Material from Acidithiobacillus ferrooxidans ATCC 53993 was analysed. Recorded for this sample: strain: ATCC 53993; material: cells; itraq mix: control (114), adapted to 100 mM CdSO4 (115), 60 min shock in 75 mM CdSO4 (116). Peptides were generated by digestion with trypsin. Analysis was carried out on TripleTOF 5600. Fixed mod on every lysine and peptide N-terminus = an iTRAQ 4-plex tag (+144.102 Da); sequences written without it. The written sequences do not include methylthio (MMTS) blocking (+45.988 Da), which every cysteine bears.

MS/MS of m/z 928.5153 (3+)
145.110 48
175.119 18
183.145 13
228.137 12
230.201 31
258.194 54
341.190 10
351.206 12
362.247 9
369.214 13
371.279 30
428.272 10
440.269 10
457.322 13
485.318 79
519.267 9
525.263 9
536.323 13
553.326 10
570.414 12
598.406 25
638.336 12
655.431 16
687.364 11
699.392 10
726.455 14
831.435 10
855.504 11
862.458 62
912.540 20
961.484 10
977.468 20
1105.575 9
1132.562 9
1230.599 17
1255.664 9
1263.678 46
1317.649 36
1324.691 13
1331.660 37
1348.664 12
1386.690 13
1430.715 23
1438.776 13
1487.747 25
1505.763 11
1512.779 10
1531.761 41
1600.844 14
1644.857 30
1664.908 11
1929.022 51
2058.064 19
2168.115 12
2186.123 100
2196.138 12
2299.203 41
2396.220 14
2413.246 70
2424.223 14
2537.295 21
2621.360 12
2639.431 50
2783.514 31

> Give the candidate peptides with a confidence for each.
IINLGAEGPILTVTNRDYYFLTR
Confidence in the match: 99%

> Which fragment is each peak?
| m/z | ion |
|---|---|
| 145.110 | cleaved tag |
| 175.119 | y1 |
| 228.137 | int(IN) |
| 230.201 | a1 |
| 258.194 | b1 |
| 341.190 | y5-H2O++ |
| 371.279 | b2 |
| 457.322 | a3 |
| 485.318 | b3 |
| 536.323 | y4 |
| 570.414 | a4 |
| 598.406 | b4 |
| 655.431 | b5 |
| 699.392 | y5 |
| 726.455 | b6 |
| 831.435 | y13++ |
| 855.504 | b7 |
| 862.458 | y6 |
| 912.540 | b8 |
| 977.468 | y7 |
| 1230.599 | y9-NH3 |
| 1263.678 | y22++ |
| 1331.660 | y10-NH3 |
| 1348.664 | y10 |
| 1430.715 | y11-NH3 |
| 1531.761 | y12-NH3 |
| 1644.857 | y13-NH3 |
| 1929.022 | y16 |
| 2058.064 | y17 |
| 2168.115 | y19-H2O |
| 2186.123 | y19 |
| 2299.203 | y20 |
| 2396.220 | y21-NH3 |
| 2413.246 | y21 |
| 2783.514 | precursor |

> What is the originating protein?
mannose-1-phosphate guanylyltransferase (DN052_11070, A0A2W1K2H7), residues 45 to 67.

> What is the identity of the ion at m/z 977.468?
m/z 977.468 = y7; the last 7 residues (DYYFLTR), charge 1+.

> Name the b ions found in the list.
b1, b2, b3, b4, b5, b6, b7 and b8.

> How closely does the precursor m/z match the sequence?
Theory gives m/z 928.5119; the error is then +3.6 ppm.